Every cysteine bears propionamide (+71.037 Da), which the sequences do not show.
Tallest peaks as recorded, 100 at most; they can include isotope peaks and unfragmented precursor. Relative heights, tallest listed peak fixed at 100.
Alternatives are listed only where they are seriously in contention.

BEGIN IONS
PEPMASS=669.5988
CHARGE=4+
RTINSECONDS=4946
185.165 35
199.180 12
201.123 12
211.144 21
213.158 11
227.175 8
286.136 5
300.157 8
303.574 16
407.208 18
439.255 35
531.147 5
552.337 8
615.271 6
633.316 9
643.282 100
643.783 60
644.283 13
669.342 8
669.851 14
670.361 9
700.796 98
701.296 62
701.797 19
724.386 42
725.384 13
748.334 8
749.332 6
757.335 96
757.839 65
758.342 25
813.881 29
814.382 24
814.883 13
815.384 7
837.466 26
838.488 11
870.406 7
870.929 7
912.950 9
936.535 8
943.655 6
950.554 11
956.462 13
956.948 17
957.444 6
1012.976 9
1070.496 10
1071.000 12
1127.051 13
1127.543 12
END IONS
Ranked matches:
#1 LVPLLDIGDIIIDGGNSEYRDTMR (90%)
Monoisotopic mass: 2674.3636 Da
Precursor mass error: +0.9 ppm
Backbone bonds with an ion: 11 of 23
From protein: 6-phosphogluconate dehydrogenase, decarboxylating (PGD, A0A3S5ZPM3)
Marked peaks:
643.282	y11++
700.796	y12++
757.335	y13++
757.839	y13++ isotope
701.296	y12++ isotope
643.783	y11++ isotope
185.165	a2
439.255	internal PLLD
813.881	y14++
758.342	y13++ 2nd isotope
814.382	y14++ isotope
211.144	internal PL
701.797	y12++ 2nd isotope
407.208	y3
814.883	y14++ 2nd isotope
1127.051	y20++
644.283	y11++ 2nd isotope
956.462	y17++
1127.543	y20++ isotope
199.180	internal LL-CO
1071.000	y19++ isotope
213.158	b2
1070.496	y19++
1012.976	y18++
227.175	internal LL
936.535	b9
748.334	y13-H2O++
552.337	internal PLLDI
815.384	y14++ 3rd isotope
870.406	y15++

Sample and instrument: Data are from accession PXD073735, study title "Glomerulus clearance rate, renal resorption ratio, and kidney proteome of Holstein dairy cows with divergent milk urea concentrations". The sample was prepared from Bos taurus. Recorded for this sample: strain: German Holstein; material: kidney cortex and medulla; medium: total mixed ration, 15% crude protein. Digestion of the proteins employed trypsin. Measurements were performed with Q Exactive HF as the instrument.